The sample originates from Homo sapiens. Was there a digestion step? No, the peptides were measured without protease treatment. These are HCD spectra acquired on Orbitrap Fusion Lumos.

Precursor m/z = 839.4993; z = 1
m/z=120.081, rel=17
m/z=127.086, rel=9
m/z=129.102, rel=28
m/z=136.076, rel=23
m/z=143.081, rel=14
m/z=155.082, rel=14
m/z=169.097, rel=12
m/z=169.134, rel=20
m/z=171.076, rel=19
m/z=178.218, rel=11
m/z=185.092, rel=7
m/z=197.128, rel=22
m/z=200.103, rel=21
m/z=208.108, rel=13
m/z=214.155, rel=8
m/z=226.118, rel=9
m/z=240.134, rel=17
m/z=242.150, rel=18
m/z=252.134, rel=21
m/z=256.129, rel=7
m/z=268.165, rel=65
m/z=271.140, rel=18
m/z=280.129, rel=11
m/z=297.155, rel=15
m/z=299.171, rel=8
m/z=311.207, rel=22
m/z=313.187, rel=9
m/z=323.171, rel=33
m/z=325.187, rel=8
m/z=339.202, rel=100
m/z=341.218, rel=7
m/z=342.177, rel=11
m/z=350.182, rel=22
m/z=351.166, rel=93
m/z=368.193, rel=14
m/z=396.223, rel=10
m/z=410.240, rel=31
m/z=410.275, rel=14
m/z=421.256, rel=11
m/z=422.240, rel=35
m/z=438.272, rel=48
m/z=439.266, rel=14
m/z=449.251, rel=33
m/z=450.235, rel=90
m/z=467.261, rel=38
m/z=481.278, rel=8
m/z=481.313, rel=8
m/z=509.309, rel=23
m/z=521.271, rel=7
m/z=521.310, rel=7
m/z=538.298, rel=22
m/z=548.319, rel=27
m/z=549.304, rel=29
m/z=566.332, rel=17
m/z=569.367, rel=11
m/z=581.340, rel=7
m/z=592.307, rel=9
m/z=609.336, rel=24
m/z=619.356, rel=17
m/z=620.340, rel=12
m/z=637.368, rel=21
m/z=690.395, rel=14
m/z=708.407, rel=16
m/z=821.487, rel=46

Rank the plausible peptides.
AQAPVAAVL - 0.98

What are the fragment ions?
200.103 [b(2)+] | 242.150 [internal VAA] | 268.165 [internal APV] | 271.140 [b(3)+] | 297.155 [internal QAP] | 339.202 [internal APVA] | 341.218 [internal VAAV] | 350.182 [b(4)-H2O+] | 351.166 [b(4)-NH3+] | 368.193 [b(4)+] | 396.223 [internal QAPV] | 438.272 [internal PVAAV] | 439.266 [a(5)+] | 449.251 [b(5)-H2O+] | 450.235 [b(5)-NH3+] | 467.261 [b(5)+] | 521.271 [b(6)-NH3+] | 538.298 [b(6)+] | 569.367 [y(6)+] | 581.340 [a(7)+] | 592.307 [b(7)-NH3+] | 609.336 [b(7)+] | 690.395 [b(8)-H2O+] | 708.407 [b(8)+] | 821.487 [prec-H2O+]

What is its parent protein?
TBC1 domain family member 10B (TBC1D10B, Q4KMP7), residues 447 to 455.

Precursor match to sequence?
That is an error of +0.9 ppm, since the calculated m/z is 839.4985.

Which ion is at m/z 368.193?
The annotation at m/z 368.193 is b(4)+, which stands for the first 4 residues (AQAP), charge 1+.

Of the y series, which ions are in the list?
y6.